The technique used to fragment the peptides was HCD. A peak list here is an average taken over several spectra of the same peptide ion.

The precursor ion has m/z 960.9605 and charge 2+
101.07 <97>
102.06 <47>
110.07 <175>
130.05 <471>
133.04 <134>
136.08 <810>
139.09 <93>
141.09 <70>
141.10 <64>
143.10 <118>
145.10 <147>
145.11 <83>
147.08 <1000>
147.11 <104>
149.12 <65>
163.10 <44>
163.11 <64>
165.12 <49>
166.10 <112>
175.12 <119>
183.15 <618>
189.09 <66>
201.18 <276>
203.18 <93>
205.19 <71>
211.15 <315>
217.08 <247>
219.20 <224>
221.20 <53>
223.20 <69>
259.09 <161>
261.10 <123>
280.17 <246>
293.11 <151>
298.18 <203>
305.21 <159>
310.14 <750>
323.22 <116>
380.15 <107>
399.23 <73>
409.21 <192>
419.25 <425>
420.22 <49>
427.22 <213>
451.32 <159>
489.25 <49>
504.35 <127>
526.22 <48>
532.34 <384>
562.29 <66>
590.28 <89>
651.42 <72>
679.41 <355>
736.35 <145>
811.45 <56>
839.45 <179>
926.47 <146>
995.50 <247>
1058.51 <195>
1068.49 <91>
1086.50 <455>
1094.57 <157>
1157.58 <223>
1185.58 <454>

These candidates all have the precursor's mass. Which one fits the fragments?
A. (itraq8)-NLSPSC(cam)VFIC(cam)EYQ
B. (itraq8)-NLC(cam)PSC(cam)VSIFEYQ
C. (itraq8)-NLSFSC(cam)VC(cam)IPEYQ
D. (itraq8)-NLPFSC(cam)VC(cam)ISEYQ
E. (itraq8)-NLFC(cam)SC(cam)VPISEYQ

E
For the b and y ions, the match counts are 4 for A, 4 for B, 5 for C, 5 for D and 11 for E.

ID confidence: 0.99
Labelled peaks:
147.08  y1
136.08  Imm-Y
310.14  y2
183.15  internal PI-28
130.05  y1-17
1086.50  b6
1185.58  b7
419.25  b1
532.34  b2
679.41  b3
211.15  internal PI
217.08  internal SE
280.17  internal PIS-18
1157.58  a7
427.22  internal PISE
298.18  internal PIS
1058.51  a6
839.45  b4
305.21  intact tag
293.11  y2-17
926.47  b5
736.35  y6
133.04  Imm-C(cam)
504.35  a2
380.15  internal SEY
101.07  Imm-Q
1068.49  b6-18
590.28  internal PISEY
651.42  a3
189.09  internal SE-28
811.45  a4
526.22  y4
102.06  Imm-E